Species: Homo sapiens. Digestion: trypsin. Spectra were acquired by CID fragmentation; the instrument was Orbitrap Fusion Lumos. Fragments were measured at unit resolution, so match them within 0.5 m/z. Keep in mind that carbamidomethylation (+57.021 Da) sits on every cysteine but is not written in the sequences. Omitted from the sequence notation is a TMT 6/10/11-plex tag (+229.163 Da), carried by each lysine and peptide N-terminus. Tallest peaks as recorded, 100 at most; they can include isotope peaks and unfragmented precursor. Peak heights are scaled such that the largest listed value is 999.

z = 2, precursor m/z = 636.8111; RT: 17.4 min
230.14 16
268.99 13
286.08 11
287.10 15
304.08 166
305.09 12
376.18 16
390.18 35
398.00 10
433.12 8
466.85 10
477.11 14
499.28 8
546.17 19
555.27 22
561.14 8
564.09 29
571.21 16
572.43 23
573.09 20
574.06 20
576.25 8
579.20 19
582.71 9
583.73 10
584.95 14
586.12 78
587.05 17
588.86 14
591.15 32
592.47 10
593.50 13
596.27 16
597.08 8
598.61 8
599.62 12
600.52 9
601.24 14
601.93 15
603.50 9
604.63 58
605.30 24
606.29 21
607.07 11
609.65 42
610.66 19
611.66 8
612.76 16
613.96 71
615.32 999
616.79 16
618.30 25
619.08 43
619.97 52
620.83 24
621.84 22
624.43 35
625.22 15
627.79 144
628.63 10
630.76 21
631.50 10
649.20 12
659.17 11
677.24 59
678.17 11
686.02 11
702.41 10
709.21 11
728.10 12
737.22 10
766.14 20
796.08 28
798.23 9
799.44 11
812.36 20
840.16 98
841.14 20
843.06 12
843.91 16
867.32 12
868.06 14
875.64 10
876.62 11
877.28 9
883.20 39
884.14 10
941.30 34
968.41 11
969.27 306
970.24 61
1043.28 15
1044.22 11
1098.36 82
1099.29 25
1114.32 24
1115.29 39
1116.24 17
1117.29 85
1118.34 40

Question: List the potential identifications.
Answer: CSSLYEER (confidence 0.99)

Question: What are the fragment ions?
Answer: 969.27 [b6], 304.08 [y2], 627.79 [precursor-H2O(2+)], 840.16 [b5], 1098.36 [b7], 970.24 [b6+i], 677.24 [b4], 883.20 [y7], 390.18 [b1], 941.30 [a6], 564.09 [b3], 1099.29 [b7+i], 841.14 [b5+i], 678.17 [b4+i], 884.14 [y7+i]

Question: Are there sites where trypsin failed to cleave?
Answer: Missed cleavages: none.